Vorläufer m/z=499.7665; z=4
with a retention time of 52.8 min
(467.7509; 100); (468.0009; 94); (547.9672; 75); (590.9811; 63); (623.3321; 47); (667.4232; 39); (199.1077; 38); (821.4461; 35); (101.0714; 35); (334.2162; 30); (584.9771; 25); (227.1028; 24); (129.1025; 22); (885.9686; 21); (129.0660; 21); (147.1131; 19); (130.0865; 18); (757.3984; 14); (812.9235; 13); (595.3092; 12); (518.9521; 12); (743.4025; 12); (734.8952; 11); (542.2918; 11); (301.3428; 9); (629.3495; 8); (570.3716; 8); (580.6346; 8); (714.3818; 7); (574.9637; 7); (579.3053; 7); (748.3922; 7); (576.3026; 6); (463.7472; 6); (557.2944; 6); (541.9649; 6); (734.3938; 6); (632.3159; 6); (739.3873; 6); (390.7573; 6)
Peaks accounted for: 467.7509: y17++++; 468.0009: y17++++ isotope; 547.9672: y15+++; 590.9811: y16+++; 623.3321: y17+++; 199.1077: internal-PE-CO; 821.4461: y15++; 101.0714: a2; 227.1028: internal-PE; 129.1025: y1-H2O; 885.9686: y16++; 129.0660: b2; 147.1131: y1; 130.0865: y1-NH3; 743.4025: y13++; 734.8952: y13-NH3++; 542.2918: y10-H2O++; 629.3495: y11++; 734.3938: y13-H2O++
Proposed peptide: GAPEGVIDRCTHIRVGSTK
Estimated probability: 90%
Modifications: none; Formula: C83H142N28O27S; Monoisotopic mass: 1995.0320 Da; Mass error: +2.5 ppm; Bonds covered: 6 of 18; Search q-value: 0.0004; Protein's organism: Mus musculus; Precursor neutral mass: 1995.037 Da

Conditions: Species of origin: Mus musculus. Recorded for this sample: strain: C57BL/10J; extract: SDS lysate, MED FASP LysC and trypsin digest. Proteins were cut into peptides with trypsin. Mass spectrometer: Q Exactive HF. Fragmentation method: HCD.